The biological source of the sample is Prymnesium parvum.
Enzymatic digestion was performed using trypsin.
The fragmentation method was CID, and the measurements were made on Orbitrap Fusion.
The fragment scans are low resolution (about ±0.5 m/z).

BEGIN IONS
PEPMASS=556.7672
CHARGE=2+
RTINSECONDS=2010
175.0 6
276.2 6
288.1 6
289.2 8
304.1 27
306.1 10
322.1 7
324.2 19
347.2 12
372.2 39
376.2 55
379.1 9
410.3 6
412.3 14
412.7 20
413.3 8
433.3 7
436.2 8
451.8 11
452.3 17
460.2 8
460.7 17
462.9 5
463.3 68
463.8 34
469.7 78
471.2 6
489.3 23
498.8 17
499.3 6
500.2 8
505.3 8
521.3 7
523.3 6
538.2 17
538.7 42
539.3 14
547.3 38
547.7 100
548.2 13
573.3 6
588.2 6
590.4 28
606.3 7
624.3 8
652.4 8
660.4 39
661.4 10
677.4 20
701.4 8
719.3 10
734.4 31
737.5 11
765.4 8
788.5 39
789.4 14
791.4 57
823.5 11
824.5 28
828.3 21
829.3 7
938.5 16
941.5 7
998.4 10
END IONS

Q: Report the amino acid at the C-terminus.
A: R (arginine).

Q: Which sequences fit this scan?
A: SSFGGSTISNR (0.99)

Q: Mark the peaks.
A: 289.2 -> y2, 304.1 -> b3-18, 322.1 -> b3, 376.2 -> y3, 379.1 -> b4, 436.2 -> b5, 469.7 -> y9^2, 489.3 -> y4, 505.3 -> b6-18, 523.3 -> b6, 547.7 -> parent-18^2, 573.3 -> y5-17, 590.4 -> y5, 606.3 -> b7-18, 624.3 -> b7, 677.4 -> y6, 719.3 -> b8-18, 734.4 -> y7, 737.5 -> b8, 791.4 -> y8, 824.5 -> b9, 938.5 -> y9 or b10

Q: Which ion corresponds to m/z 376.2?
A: That peak, m/z 376.2, is y3: the last 3 residues (SNR), charge 1+.

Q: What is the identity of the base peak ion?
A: The peak at m/z 547.7 is assigned to parent-18^2, which represents the whole peptide after loss of water.

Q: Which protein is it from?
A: Uncharacterized protein (AB1Y20_001099, A0AB34KAA6), residues 263 to 273.

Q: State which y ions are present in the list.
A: y2, y3, y4, y5, y6, y7, y8 and y9.